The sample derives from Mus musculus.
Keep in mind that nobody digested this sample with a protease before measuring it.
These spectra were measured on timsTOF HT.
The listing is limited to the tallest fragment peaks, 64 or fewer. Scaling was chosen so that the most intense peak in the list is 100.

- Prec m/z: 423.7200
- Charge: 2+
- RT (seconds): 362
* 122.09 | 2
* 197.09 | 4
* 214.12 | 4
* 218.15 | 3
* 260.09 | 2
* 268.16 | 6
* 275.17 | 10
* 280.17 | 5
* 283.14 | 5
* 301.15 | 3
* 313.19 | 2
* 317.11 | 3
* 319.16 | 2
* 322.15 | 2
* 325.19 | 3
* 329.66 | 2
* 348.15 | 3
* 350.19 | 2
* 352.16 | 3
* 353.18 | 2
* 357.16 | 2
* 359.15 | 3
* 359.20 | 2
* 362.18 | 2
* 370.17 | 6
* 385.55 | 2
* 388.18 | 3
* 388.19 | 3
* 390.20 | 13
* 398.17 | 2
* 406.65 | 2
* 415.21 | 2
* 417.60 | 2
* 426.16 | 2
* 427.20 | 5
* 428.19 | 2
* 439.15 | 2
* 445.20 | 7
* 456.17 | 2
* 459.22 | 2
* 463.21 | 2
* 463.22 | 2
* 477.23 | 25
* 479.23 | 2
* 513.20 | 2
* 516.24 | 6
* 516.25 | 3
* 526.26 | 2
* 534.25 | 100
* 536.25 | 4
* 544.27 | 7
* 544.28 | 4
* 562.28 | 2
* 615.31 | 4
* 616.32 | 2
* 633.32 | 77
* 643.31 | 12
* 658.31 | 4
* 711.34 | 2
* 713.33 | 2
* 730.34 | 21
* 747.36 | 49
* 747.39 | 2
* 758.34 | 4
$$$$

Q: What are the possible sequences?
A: VNVGSDGKA
Match probability: 99%
Lower-ranked matches: none

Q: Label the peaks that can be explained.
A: 218.15 [y2]; 275.17 [y3]; 390.20 [y4]; 477.23 [y5]; 534.25 [y6]; 633.32 [y7]; 747.36 [y8]; 214.12 [b2]; 313.19 [b3]; 459.22 [y5-H2O]; 516.24 [y6-H2O]; 615.31 [y7-H2O]; 730.34 [y8-NH3]; 197.09 [b2-NH3]; 353.18 [b4-NH3]; 415.21 [parent-NH3^2+]; 260.09 [GSD internal]; 301.15 [DGK internal]; 317.11 [GSDG internal]; 359.15 [VGSD internal]

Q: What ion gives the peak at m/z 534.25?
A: Ion y6 is the peak at m/z 534.25: the last 6 residues (GSDGKA), charge 1+.